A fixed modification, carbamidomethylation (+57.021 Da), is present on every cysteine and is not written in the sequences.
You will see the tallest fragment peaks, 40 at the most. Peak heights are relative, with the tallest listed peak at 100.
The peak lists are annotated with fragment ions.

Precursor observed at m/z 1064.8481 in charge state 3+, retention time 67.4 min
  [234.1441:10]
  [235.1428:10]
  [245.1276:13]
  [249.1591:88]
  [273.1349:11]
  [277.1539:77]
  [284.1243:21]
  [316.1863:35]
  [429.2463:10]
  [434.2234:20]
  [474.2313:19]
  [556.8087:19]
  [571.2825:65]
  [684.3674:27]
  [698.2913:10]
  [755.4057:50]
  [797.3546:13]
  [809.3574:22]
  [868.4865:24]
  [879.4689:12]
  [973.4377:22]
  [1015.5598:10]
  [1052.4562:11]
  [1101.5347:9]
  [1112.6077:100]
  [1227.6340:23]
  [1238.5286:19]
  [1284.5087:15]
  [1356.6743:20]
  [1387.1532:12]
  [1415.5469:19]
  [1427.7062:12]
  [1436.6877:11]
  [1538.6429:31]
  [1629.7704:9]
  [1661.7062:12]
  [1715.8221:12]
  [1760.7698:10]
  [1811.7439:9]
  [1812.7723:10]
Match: no peptide assigned
Measured neutral mass: 3191.522 Da

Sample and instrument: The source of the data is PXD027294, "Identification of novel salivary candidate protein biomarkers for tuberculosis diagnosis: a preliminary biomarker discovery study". Source species: Homo sapiens. Experimental condition: material: saliva. Enzymatic digestion was performed using trypsin. Instrument = Q Exactive; fragmentation = HCD.